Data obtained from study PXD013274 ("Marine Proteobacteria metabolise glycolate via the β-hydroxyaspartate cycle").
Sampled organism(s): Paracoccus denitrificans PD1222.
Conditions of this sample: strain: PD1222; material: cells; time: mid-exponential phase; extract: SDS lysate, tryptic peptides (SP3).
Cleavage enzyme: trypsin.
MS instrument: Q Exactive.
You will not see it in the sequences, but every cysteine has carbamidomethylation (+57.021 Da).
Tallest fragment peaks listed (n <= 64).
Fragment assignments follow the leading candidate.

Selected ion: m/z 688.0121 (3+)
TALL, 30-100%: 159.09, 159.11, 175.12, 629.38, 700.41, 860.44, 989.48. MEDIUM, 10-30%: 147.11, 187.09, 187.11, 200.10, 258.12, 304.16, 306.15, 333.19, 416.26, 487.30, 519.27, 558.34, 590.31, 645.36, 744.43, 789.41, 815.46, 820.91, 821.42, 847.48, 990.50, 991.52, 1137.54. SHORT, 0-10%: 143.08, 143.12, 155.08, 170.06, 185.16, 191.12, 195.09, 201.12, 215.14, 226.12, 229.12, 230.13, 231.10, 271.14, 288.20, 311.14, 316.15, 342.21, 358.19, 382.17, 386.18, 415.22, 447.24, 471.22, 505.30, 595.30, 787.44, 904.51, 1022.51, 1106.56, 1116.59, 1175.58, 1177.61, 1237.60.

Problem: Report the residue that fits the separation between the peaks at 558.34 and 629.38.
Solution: The peaks are 71.04 apart, matching alanine (A) with residue mass 71.04.

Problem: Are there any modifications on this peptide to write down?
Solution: No, none to report.

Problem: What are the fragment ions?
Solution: 175.12: y1 | 288.20: y2 | 416.26: y4 | 487.30: y5 | 558.34: y6 | 629.38: y7 | 700.41: y8 | 847.48: y9 | 904.51: y10 | 991.52: y11 | 1106.56: y12 | 1177.61: y13 | 187.11: b2 | 316.15: b3 | 415.22: b4 | 159.11: a2 | 200.10: internal-AGA | 271.14: internal-AGAA

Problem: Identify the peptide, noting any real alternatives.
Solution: SVEVEAGAAAADSGFAAAAGALR
ID confidence: very high

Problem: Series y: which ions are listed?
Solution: y1, y2, y4, y5, y6, y7, y8, y9, y10, y11, y12 and y13.

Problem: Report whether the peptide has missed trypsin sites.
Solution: No site was missed.

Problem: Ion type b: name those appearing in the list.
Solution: b2, b3 and b4.